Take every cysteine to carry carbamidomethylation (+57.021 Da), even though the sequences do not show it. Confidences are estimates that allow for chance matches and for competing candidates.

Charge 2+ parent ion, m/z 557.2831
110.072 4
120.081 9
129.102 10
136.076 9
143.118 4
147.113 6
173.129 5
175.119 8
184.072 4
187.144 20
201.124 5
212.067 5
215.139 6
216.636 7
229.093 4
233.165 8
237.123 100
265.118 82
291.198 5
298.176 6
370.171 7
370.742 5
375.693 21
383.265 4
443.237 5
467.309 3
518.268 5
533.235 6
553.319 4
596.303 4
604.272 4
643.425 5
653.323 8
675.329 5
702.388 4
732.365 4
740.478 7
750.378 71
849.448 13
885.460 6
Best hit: TYVPGSQYAK, probability 0.99
Formula: C51H76N12O16 | Error: +1.3 ppm | Explained intensity: 71% | Backbone bonds with an ion: 5 of 9 | Species: Phaffia rhodozyma | Precursor neutral mass: 1112.552 Da | Residues the ladder does not order: T1-Y2, S6-A9
Interpreted peaks: 147.11 [y1] | 596.30 [y5] | 653.32 [y6] | 750.38 [y7] | 375.69 [y7 2+] | 849.45 [y8] | 265.12 [b2] | 129.10 [y1-H2O] | 201.12 [y2-NH3] | 732.37 [y7-H2O] | 237.12 [a2] | 370.17 [int. PGSQ] | 533.24 [int. PGSQY] | 604.27 [int. PGSQYA] | 136.08 [imm(Y)]

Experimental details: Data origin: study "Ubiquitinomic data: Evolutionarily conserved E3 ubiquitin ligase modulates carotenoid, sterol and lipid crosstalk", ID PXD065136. The material is from Phaffia rhodozyma. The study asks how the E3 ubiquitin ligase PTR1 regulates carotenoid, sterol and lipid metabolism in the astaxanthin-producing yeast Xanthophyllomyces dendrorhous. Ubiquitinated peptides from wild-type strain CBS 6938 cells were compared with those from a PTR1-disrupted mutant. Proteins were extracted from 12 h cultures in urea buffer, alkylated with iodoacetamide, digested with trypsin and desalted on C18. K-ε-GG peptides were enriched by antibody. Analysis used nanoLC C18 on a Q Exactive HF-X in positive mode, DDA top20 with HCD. Experimental condition: strain: CBS 6938; genotype: wild type; material: cells; time: 12 h culture; extract: K-ε-GG ubiquitin remnant peptide enrichment. The proteins were cleaved with trypsin. The spectra come from Q Exactive HF-X, and fragmentation was by HCD.